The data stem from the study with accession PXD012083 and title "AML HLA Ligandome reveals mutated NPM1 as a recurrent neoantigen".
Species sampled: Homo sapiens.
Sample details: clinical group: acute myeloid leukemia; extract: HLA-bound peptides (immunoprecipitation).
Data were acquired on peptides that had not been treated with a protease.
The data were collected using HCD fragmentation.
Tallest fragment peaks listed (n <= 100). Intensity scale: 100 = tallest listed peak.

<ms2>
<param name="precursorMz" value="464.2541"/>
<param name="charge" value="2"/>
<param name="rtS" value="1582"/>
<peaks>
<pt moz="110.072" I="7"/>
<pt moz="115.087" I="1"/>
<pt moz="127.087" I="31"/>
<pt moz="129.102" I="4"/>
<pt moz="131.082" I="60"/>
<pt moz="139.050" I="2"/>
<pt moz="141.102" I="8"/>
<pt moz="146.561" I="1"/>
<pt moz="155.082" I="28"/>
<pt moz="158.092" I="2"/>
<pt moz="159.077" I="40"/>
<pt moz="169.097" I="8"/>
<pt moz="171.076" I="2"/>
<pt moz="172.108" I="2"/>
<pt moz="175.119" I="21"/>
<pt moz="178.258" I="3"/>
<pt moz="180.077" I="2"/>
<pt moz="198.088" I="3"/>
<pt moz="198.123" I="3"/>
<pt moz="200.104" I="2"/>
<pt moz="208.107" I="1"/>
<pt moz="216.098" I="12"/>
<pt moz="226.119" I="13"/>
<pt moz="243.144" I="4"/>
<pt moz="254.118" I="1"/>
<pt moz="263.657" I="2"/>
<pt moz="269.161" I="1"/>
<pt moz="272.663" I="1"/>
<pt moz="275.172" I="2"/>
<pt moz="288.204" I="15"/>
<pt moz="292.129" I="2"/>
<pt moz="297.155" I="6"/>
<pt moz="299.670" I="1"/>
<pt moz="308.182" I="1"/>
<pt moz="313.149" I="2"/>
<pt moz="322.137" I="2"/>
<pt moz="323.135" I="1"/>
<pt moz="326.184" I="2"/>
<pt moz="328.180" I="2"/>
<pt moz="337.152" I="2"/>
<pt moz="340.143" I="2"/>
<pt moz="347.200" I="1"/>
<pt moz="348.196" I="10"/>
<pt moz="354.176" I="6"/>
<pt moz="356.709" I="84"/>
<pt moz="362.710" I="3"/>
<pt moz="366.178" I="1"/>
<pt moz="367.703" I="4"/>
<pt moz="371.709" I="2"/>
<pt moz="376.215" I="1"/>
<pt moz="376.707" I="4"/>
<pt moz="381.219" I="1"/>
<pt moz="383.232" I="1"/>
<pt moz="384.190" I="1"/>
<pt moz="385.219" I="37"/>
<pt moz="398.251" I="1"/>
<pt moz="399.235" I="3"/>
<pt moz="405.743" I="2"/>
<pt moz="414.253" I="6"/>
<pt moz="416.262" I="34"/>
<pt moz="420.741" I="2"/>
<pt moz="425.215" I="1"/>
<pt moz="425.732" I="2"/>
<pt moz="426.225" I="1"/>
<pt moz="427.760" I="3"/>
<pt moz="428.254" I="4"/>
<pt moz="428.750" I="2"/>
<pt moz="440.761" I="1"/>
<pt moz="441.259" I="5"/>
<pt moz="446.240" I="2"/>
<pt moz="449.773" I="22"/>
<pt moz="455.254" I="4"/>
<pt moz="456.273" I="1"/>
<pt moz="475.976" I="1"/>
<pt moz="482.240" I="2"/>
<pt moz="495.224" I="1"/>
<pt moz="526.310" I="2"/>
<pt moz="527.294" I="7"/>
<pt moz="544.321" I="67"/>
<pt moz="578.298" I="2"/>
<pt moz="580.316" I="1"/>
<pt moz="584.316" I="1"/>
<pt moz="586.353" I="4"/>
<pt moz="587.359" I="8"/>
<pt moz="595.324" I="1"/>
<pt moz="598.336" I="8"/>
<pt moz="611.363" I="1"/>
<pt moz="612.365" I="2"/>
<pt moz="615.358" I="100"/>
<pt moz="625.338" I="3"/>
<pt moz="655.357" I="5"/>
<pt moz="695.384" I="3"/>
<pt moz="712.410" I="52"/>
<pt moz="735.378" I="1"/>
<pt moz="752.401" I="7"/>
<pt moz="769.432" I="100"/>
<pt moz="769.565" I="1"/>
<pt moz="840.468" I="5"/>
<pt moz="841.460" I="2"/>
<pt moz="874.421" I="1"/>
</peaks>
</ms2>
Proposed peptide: QSPAQLQR
Probability correct: 95%
Modified residues: none | Chemical formula: C38H66N14O13 | Mass error: +0.3 ppm | Share of listed intensity explained: 47% | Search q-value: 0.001 | Protein's organism: Homo sapiens | Neutral mass: 926.494 Da | Order not shown by the fragments: Q1-S2, L6-Q7
Identified fragments:
m/z 141.102: internal PA-CO
m/z 158.092: y(1)-NH3
m/z 169.097: internal PA
m/z 172.108: internal AQ-CO
m/z 175.119: y(1)
m/z 198.088: b(2)-H2O
m/z 200.104: internal AQ
m/z 216.098: b(2)
m/z 272.663: y(4)++
m/z 297.155: internal PAQ
m/z 299.670: y(5)-NH3++
m/z 308.182: y(5)++
m/z 313.149: b(3)
m/z 348.196: y(6)-NH3++
m/z 356.709: y(6)++
m/z 366.178: b(4)-H2O
m/z 384.190: b(4)
m/z 398.251: y(3)-H2O
m/z 399.235: y(3)-NH3
m/z 416.262: y(3)
m/z 495.224: b(5)-NH3
m/z 526.310: y(4)-H2O
m/z 527.294: y(4)-NH3
m/z 544.321: y(4)
m/z 598.336: y(5)-NH3
m/z 615.358: y(5)
m/z 695.384: y(6)-NH3
m/z 712.410: y(6)
m/z 735.378: b(7)-H2O